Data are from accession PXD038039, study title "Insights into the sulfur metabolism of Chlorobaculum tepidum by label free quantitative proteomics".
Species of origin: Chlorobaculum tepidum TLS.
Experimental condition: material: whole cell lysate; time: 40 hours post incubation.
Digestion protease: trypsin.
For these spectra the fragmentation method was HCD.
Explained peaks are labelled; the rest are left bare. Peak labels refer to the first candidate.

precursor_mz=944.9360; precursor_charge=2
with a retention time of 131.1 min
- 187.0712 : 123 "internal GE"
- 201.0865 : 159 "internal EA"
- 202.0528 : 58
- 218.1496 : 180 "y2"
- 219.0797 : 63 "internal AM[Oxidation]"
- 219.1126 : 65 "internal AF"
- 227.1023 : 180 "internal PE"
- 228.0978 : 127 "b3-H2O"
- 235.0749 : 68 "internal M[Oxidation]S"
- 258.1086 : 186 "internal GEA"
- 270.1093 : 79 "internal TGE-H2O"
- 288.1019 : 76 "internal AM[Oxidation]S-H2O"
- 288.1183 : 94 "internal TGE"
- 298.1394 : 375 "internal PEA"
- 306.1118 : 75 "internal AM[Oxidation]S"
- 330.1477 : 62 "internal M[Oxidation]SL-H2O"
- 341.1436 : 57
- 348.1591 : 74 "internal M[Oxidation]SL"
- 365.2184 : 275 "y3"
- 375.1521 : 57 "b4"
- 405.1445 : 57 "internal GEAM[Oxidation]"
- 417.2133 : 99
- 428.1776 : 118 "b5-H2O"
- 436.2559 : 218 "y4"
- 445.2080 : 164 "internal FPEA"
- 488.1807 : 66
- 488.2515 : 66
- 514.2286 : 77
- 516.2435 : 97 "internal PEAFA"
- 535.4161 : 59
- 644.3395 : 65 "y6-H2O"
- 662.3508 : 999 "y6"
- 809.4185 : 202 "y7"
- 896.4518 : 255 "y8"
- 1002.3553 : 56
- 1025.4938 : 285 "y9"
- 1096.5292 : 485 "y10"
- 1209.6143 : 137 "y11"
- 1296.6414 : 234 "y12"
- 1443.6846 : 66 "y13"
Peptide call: STGEAM[Oxidation]SLAESFPEAFAK [99%]
Calculated monoisotopic mass: 1887.8560 Da; Precursor mass error: +0.7 ppm; Explained intensity: 91%; Bonds covered: 12 of 17; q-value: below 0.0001; Protein's organism: Chlorobaculum tepidum; Neutral mass: 1887.857 Da; Residues whose order the peaks leave open: S1-E4, P13-E14, A17-K18